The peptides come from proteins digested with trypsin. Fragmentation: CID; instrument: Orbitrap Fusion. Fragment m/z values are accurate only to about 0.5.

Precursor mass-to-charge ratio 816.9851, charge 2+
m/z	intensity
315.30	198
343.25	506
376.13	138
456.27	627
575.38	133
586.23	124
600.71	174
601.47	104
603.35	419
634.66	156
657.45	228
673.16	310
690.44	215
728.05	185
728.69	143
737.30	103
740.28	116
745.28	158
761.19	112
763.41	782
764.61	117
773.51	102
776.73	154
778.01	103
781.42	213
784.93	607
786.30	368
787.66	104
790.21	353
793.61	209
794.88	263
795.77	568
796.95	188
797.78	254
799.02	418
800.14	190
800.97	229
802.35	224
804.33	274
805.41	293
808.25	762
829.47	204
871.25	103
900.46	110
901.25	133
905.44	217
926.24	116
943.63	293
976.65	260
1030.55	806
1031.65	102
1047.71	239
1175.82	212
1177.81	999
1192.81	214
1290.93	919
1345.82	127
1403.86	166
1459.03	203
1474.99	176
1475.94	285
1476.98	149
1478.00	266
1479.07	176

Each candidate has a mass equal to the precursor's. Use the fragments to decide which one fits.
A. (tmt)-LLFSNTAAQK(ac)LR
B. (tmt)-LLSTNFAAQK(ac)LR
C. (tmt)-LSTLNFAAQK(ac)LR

The peptide is (tmt)-LLFSNTAAQK(ac)LR (A). Matched b and y ions stand at 20 for A, 14 for B and 12 for C.

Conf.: confident
Peak assignments: {"315.30": "a1", "343.25": "b1", "456.27": "b2", "575.38": "a3", "586.23": "y4", "603.35": "b3", "657.45": "y5", "690.44": "b4", "728.69": "y6", "787.66": "b5-NH3", "804.33": "b5", "808.25": "precursor-H2O^2+", "829.47": "y7", "905.44": "b6", "943.63": "y8", "976.65": "b7", "1030.55": "y9", "1031.65": "y9 iso1", "1047.71": "b8", "1175.82": "b9", "1177.81": "y10", "1290.93": "y11", "1345.82": "b10", "1459.03": "b11"}